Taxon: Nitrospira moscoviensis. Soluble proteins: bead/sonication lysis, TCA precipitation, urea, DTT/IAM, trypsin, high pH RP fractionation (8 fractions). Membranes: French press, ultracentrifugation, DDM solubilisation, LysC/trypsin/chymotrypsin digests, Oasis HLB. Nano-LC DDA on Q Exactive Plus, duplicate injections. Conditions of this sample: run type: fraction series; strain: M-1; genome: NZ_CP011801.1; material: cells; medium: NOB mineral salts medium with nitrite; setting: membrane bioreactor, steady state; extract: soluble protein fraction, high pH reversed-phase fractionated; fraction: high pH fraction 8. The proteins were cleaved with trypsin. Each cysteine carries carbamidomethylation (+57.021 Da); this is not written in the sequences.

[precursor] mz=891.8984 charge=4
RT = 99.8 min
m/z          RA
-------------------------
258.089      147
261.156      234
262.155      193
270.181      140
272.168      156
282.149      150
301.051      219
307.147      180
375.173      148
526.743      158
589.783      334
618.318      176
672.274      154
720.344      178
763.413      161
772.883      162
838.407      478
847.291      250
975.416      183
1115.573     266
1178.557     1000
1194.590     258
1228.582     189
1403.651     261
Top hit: GIVDSPIGEFTGAAPCWNCEPQPGWGYQTQNK
Confidence: toss-up, 60%
Alternatives: none of these (toss-up, 40%)
Matched peaks:
m/z 1178.557: y_10
m/z 838.407: y_7
m/z 589.783: y_10^2
m/z 1403.651: y_12
m/z 261.156: y_2
m/z 618.318: y_5
m/z 258.089: internal-PC
m/z 270.181: b_3